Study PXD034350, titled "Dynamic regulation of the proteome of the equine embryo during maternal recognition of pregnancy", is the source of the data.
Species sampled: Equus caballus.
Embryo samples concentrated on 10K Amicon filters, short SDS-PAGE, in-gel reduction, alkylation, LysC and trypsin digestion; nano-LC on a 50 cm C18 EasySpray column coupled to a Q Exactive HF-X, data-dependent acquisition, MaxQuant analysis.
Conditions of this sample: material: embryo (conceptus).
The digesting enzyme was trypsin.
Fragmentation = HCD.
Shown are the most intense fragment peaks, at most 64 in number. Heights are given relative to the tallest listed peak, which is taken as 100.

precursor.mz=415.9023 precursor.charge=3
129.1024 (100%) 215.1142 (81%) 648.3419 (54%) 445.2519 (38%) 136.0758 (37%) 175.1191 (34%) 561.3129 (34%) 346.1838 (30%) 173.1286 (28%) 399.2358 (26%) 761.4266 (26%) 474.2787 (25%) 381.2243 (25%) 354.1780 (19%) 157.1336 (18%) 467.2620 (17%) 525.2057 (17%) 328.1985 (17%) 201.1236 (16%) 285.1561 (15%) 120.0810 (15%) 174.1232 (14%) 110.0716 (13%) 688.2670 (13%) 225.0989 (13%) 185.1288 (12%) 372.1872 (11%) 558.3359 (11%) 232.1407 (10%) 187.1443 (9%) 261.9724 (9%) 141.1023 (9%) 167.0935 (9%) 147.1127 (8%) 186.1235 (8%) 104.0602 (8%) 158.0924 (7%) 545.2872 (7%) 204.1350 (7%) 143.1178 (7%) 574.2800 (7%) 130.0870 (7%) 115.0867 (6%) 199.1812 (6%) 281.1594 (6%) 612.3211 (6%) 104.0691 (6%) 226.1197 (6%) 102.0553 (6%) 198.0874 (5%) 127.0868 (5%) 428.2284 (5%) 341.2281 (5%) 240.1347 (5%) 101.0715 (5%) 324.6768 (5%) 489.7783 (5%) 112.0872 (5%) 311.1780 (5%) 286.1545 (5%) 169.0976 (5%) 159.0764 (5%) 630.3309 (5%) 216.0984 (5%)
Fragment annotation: 112.0872 (immonium R-NH3) | 158.0924 (y1-NH3) | 169.0976 (b2-NH3) | 175.1191 (y1) | 186.1235 (b2) | 324.6768 (y5^2+) | 354.1780 (b3-H2O) | 372.1872 (b3) | 467.2620 (b4-H2O) | 630.3309 (y5-H2O) | 648.3419 (y5) | 761.4266 (y6)
Sequence: KGE[Carbamidomethyl]IIVSWTR (0.65); or [Carbamidomethyl]-KGEIIVSWTR (0.20)
Too few site-determining ions to place the modification firmly.
Protein match: CASP8-associated protein 2 (CASP8AP2, A0A3Q2GVI4)